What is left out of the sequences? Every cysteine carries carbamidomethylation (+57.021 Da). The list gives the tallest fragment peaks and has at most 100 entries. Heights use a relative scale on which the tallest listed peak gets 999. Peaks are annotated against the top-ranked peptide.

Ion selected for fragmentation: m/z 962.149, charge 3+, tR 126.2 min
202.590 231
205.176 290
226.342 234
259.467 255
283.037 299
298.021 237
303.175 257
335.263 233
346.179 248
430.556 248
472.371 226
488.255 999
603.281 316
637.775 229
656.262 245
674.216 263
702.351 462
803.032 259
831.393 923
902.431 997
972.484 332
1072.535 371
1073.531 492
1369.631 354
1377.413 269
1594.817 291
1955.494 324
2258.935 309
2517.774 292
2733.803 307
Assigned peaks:
  303.175 y2
  488.255 y4
  603.281 y5
  702.351 y6
  831.393 y7
  902.431 y8
  1072.535 y10
  1073.531 y10 M+1
  1369.631 y13-H2O
Sequences that fit:
#1 EVQSLQSQALALTQEDAGLAEVDGQQR (prob. 90%)
Elemental formula: C119H198N36O47
Monoisotopic mass: 2883.4210 Da
Bonds covered: 7 of 26

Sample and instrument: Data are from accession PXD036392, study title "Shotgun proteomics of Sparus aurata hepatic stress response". The analysed material came from Sparus aurata. The sample: material: liver; trial: overcrowding; time: 54 days. For digestion, trypsin was used. The instrument was Q Exactive.